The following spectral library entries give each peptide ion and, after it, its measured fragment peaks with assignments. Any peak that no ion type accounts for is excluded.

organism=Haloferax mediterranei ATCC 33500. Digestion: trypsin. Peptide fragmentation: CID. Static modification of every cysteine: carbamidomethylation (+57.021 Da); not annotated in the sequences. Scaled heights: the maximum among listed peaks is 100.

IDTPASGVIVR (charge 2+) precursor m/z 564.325
70.0643 48 [P immonium]
86.0948 55 [L/I immonium]
175.1207 15 [y1]
201.1224 48 [a2]
229.1183 100 [b2]
312.1558 18 [b3-H2O]
330.1634 63 [b3]
399.7415 71 [y8++]
409.2050 12 [b4-H2O]
441.2643 71 [y9-H2O++]
450.2694 69 [y9++]
498.7785 24 [y10-H2O++]
543.3619 46 [y5]
555.3201 20 [p-H2O++]
555.8182 35 [p-NH3++]
585.2903 9 [b6]
630.3838 22 [y6]
798.4805 25 [y8]
899.5336 16 [y9]
1014.5463 8 [y10]
Conf.: 99%

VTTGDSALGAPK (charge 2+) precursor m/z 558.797
72.0797 100 [V immonium]
173.1270 55 [a2]
201.1204 28 [b2]
244.1671 44 [y2]
284.1575 59 [b3-H2O]
341.1775 7 [b4-H2O]
355.1917 15 [y4-NH3]
372.2191 16 [y4]
449.7349 44 [y10-H2O++]
509.2564 38 [y11++]
643.3663 24 [y7]
815.4181 22 [y9]
916.4713 38 [y10]
1017.5102 20 [y11]
Conf.: 99%